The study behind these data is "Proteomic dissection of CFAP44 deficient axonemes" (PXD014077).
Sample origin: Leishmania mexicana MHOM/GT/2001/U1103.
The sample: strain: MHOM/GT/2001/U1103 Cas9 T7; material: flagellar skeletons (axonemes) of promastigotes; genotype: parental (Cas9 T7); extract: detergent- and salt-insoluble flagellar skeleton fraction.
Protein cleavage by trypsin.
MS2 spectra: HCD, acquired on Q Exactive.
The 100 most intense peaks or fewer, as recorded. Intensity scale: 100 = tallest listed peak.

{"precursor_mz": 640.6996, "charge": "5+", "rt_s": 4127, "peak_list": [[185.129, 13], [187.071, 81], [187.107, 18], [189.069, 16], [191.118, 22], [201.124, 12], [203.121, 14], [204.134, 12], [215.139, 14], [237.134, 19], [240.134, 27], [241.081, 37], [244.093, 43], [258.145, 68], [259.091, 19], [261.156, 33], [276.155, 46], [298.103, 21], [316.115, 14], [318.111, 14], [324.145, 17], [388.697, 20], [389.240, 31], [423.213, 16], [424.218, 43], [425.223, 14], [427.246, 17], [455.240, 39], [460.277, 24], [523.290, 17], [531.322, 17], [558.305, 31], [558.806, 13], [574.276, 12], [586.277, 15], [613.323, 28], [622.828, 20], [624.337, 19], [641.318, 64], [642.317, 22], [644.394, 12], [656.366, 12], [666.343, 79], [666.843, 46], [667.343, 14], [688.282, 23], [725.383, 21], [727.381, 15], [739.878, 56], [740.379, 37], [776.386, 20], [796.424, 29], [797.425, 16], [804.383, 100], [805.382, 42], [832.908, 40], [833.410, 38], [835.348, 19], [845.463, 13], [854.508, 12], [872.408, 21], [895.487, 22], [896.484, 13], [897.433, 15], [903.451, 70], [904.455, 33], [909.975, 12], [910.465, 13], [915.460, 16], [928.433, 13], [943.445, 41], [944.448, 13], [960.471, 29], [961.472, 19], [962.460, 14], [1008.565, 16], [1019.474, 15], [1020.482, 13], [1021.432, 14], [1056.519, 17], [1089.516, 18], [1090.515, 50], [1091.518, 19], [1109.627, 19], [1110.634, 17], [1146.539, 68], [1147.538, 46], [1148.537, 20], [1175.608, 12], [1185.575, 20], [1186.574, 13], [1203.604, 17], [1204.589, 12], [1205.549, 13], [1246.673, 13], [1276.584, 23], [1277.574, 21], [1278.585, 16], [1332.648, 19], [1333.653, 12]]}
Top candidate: AFVHWYVGEGMEEGEFSEAREDLAALEK, 0.99
PTMs: none
Chemical formula: C143H207N35O47S
Intensity explained: 49%
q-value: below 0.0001
Neutral mass: 3198.462 Da
Annotated peaks: 191.118 = a2 | 244.093 = GEG internal | 258.145 = y2-H2O | 276.155 = y2 | 298.103 = EEG-H2O internal | 316.115 = EEG internal | 318.111 = EGM internal | 389.240 = y3 | 423.213 = VHW internal | 427.246 = a4 | 455.240 = b4 | 460.277 = y4 | 558.305 = y10 2+ | 558.806 = y10 2+ isotope | 586.277 = VHWY internal | 622.828 = y11 2+ | 644.394 = y6 | 666.343 = y12 2+ | 666.843 = y12 2+ isotope | 667.343 = y12 2+ 2nd isotope | 739.878 = y13 2+ | 740.379 = y13 2+ isotope | 776.386 = a6 | 804.383 = b6 | 805.382 = b6 isotope | 832.908 = y15 2+ | 833.410 = y15 2+ isotope | 897.433 = y16 2+ | 903.451 = b7 | 904.455 = b7 isotope | 960.471 = b8 | 961.472 = b8 isotope | 1089.516 = b9 | 1146.539 = b10 | 1147.538 = b10 isotope | 1148.537 = b10 2nd isotope